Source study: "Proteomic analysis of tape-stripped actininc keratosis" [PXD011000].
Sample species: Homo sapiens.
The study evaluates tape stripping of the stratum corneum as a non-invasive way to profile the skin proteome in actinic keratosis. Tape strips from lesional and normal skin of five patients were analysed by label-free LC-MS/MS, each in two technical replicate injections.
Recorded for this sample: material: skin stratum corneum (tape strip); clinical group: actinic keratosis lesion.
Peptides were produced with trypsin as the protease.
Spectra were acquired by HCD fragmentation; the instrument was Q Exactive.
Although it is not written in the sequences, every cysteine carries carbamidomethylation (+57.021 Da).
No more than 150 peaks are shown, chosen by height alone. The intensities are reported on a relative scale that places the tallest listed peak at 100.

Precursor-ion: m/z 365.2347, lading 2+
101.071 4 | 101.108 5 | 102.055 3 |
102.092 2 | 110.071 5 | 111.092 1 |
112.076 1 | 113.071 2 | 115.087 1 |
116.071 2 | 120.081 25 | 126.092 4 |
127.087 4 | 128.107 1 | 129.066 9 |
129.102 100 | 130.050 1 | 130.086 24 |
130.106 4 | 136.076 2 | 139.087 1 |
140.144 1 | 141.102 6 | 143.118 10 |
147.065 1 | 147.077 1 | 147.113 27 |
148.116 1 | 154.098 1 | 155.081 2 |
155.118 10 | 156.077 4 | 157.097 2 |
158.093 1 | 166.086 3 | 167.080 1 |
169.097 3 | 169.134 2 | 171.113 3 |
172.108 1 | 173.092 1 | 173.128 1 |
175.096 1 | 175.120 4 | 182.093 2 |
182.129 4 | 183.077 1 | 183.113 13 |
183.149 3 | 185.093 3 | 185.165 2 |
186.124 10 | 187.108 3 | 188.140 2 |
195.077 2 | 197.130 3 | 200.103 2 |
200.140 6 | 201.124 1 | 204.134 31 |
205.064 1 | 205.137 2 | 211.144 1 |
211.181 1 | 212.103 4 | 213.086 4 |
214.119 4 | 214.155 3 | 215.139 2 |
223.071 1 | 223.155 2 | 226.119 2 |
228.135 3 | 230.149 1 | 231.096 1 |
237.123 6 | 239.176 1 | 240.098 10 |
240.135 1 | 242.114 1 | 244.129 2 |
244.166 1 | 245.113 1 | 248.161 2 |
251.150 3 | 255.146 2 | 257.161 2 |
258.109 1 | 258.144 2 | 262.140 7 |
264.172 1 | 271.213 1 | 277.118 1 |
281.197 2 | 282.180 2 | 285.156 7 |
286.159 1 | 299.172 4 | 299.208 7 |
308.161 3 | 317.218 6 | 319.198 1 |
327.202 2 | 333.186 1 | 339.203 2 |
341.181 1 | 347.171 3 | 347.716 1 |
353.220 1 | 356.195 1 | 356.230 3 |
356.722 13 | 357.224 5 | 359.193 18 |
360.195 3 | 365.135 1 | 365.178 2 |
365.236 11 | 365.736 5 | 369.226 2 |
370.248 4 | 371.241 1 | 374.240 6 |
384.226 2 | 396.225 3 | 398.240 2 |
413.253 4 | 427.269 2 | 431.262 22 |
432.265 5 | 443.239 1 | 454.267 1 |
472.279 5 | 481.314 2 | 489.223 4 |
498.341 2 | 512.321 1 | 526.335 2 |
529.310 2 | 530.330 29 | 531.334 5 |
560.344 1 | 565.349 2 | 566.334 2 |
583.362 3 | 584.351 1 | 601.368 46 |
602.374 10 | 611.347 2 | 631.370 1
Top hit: KAVGGLGK (confidence 99%)
Mass error: +0.5 ppm
Species: Homo sapiens
Observed mass: 728.455 Da
Identified fragments:
a1 101.108
y1-H2O 129.102
y1-NH3 130.086
y1-H2O 13C 130.106
internal-AV-CO 143.118
y1 147.113
y1 13C 148.116
internal-VG 157.097
internal-AV 171.113
b2-H2O 182.129
b2-NH3 183.113
y2-H2O 186.124
y2-NH3 187.108
b2 200.140
y2 204.134
y2 13C 205.137
internal-VGG 214.119
internal-AVG 228.135
a3 271.213
b3-H2O 281.197
b3-NH3 282.180
internal-AVGG 285.156
internal-AVGG 13C 286.159
b3 299.208
y3 317.218
internal-VGGL 327.202
b4-NH3 339.203
b4 356.230
p-NH3++ 356.722
p-NH3++ 13C 357.224
p++ 365.236
p++ 13C 365.736
y4 374.240
b5-NH3 396.225
b5 413.253
y5 431.262
y5 13C 432.265
a6 498.341
b6 526.335
y6 530.330
y6 13C 531.334
b7-H2O 565.349
b7-NH3 566.334
b7 583.362
y7 601.368
y7 13C 602.374